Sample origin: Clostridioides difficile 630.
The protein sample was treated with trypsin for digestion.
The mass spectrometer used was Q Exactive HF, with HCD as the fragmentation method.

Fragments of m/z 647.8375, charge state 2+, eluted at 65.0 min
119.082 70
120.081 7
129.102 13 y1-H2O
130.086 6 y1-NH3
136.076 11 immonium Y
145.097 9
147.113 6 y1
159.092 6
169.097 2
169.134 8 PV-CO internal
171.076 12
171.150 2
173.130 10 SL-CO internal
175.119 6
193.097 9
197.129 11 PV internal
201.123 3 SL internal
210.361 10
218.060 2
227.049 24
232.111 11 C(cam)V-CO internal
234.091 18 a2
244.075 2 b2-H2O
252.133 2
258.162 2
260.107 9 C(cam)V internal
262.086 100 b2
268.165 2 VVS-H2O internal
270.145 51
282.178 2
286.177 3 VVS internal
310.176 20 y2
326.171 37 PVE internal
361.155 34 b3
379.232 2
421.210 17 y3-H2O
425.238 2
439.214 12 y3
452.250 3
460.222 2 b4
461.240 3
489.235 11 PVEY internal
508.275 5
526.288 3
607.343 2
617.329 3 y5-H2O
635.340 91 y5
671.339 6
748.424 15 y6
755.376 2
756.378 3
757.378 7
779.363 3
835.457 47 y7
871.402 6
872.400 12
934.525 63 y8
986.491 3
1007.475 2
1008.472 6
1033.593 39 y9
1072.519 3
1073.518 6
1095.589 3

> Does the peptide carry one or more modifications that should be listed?
Yes, list carbamidomethylation on C2.

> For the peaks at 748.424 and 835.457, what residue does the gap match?
Subtraction gives 87.033, which matches the residue mass of serine (S) (87.032).

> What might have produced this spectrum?
TC(cam)VVSLPVEYK
Assignment confidence: 0.99

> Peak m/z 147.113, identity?
Identity of m/z 147.113: y1 - the last residue (K), charge 1+.

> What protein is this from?
Cytosol non-specific dipeptidase (pepD, Q189Q4), residues 186 to 196.

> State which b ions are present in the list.
b2, b3 and b4.

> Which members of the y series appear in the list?
y1, y2, y3, y5, y6, y7, y8 and y9.